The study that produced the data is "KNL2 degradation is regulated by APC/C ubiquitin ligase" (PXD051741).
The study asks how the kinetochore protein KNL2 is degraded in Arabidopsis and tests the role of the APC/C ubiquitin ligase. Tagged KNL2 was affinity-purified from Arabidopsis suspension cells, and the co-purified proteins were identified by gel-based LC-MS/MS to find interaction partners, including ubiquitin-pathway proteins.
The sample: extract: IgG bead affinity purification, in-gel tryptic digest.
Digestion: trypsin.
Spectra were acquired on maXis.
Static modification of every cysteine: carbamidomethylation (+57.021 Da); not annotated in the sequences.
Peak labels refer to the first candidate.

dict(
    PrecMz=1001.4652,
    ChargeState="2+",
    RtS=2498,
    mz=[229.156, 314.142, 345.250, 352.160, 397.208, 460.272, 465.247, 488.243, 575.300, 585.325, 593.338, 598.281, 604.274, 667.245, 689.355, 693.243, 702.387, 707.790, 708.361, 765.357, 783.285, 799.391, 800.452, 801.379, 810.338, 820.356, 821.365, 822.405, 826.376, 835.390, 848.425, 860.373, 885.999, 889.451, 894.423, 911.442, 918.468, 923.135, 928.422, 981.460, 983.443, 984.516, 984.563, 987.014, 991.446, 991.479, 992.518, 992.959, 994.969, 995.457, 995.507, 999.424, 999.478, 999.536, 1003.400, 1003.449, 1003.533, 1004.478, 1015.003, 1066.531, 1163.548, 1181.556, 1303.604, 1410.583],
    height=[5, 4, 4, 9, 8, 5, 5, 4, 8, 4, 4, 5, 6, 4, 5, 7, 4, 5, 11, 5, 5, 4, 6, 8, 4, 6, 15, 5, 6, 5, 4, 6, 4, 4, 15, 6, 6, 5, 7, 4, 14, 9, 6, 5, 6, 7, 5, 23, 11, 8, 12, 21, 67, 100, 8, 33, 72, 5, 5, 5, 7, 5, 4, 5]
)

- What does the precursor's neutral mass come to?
  2000.916 Da, found by subtracting 1.00728 from the m/z and multiplying the difference by 2.

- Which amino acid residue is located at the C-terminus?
  K (lysine).

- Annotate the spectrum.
    345.25 y3+
  460.27 y4+
  575.30 y5+
  821.37 y7+
  894.42 y15++
  352.16 b3+
  465.25 b4+
  593.34 b5+
  708.36 b6+
  822.41 b7+
  1066.53 b9+
  1181.56 b10+
  928.42 b16++
  229.16 y2-NH3+
  1163.55 b10-H2O+
  1410.58 b12-NH3+
  992.96 parent-NH3++

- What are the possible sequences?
  VDHLKDNPFDMDDDVVK
Certainty: 99%
Other contenders: none

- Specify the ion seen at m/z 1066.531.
  At m/z 1066.531 the ion is b9+, which denotes the first 9 residues (VDHLKDNPF), charge 1+.

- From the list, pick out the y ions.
  y3, y4, y5, y7 and y15.